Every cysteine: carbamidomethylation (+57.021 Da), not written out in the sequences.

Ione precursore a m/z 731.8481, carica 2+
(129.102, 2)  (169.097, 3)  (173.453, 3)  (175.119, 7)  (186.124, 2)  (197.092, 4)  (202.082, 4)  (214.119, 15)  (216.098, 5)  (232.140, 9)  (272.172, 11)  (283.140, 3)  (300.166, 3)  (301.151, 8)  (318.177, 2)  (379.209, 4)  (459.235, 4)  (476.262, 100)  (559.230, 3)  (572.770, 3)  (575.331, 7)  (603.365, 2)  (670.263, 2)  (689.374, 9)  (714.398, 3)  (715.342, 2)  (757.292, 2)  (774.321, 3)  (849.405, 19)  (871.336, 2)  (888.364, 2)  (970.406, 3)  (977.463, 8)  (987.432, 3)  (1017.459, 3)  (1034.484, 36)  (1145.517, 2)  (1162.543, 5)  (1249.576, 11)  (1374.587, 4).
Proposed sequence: VNSQGQCNVPFGR, firm, 99%
Mods: only the fixed ones | Elemental formula: C60H95N21O20S | Precursor mass error: +2.3 ppm | Matched intensity: 87% | Bonds covered: 11 of 12 | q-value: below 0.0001 | Protein match: Site-specific DNA-methyltransferase (adenine-specific) (SMUL_1787, A0AA86ANU1) | Position in protein: 125-137 | Protein's organism: Sulfurospirillum multivorans | Observed mass: 1461.682 Da | Residues the ladder does not order: V1-N2
Identified fragments:
- 175.119: y1
- 186.124: a2
- 197.092: b2-17
- 202.082: internal NS
- 214.119: b2
- 216.098: internal SQ
- 232.140: y2
- 283.140: b3-18
- 301.151: b3
- 379.209: y3
- 459.235: y4-17
- 476.262: y4
- 575.331: y5
- 689.374: y6
- 757.292: b7-17
- 774.321: b7
- 849.405: y7
- 871.336: b8-17
- 888.364: b8
- 970.406: b9-17
- 977.463: y8
- 987.432: b9
- 1017.459: y9-17
- 1034.484: y9
- 1145.517: y10-17
- 1162.543: y10
- 1249.576: y11

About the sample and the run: The study covers Sulfurospirillum multivorans and Sulfurospirillum cavolei NBRC 109482. Recorded for this sample: material: cells; extract: crude extract, short SDS gel cleanup. The digest was prepared with trypsin. Spectra were acquired by HCD fragmentation; the instrument was Orbitrap Fusion.